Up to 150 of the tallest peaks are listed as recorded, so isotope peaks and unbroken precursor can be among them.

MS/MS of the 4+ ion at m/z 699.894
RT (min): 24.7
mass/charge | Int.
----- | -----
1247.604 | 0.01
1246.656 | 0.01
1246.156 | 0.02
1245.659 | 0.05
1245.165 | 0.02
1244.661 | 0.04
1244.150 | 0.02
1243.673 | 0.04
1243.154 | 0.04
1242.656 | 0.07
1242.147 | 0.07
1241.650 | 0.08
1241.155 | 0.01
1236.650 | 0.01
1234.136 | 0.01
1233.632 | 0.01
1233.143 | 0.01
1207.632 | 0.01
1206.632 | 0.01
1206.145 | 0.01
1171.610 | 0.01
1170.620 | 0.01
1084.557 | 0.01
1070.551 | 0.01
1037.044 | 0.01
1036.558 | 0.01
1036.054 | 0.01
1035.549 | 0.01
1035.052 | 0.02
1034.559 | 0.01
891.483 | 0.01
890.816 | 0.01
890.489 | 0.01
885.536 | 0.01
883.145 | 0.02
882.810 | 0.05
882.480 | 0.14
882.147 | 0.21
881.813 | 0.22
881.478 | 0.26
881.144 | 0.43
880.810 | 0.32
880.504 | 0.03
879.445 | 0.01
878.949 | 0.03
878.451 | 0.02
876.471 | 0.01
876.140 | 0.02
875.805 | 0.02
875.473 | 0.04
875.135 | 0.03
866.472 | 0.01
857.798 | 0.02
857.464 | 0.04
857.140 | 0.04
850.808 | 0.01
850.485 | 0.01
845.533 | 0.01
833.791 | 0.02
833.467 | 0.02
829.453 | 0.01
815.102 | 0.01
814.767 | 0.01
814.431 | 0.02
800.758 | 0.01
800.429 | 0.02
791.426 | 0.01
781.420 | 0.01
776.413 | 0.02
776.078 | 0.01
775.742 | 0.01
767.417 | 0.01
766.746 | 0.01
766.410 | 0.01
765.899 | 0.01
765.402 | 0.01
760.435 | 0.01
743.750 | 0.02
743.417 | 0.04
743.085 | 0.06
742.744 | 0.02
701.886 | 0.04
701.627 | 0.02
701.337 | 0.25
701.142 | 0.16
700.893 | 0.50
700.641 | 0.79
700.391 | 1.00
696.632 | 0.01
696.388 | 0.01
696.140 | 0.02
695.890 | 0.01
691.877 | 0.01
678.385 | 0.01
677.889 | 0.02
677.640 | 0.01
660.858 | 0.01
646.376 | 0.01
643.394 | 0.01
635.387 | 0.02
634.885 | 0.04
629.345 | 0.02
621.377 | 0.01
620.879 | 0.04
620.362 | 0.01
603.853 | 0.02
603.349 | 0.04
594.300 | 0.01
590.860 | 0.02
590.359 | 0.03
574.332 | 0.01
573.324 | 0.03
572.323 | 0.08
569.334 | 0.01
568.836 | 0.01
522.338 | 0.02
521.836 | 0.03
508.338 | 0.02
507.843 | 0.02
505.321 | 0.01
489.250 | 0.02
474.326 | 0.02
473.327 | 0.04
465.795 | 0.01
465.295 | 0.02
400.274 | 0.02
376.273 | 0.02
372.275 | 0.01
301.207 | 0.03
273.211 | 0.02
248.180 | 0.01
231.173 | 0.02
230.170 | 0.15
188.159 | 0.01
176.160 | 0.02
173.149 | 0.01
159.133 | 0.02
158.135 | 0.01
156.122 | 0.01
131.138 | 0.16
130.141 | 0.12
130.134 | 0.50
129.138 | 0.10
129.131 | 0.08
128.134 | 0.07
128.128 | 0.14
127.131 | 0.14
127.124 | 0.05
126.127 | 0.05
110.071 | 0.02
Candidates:
  [TMT6plex]-AVGDK[TMT6plex]LPEC[Carbamidomethyl]EAVC[Carbamidomethyl]GK[TMT6plex]PK[TMT6plex] + a sodium ion in place of a proton (+21.982 Da) (site open) (prob. 90%)
Marked peaks: 126.127 is reporter ion, 127.124 is reporter ion, 127.131 is reporter ion, 128.128 is reporter ion, 128.134 is reporter ion, 129.131 is reporter ion, 129.138 is reporter ion, 130.134 is reporter ion, 130.141 is reporter ion, 131.138 is reporter ion, 230.170 is cleaved tag, 231.173 is cleaved tag iso1, 273.211 is a1, 301.207 is b1, 372.275 is a2, 376.273 is y1, 400.274 is b2, 465.295 is b5^2+, 465.795 is b5^2+ iso1, 473.327 is y2, 521.836 is b6^2+, 522.338 is b6^2+ iso1, 572.323 is b4, 573.324 is b4 iso1, 574.332 is b4 iso2, 634.885 is b8^2+, 635.387 is b8^2+ iso1, 866.472 is b12-18^2+, 1170.620 is y14^2+

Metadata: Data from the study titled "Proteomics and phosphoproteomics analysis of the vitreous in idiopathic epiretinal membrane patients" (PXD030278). Sample organism: Homo sapiens. Sample details: material: vitreous humor. The protein sample was treated with trypsin for digestion. Recorded with HCD fragmentation (instrument: Orbitrap Exploris 480).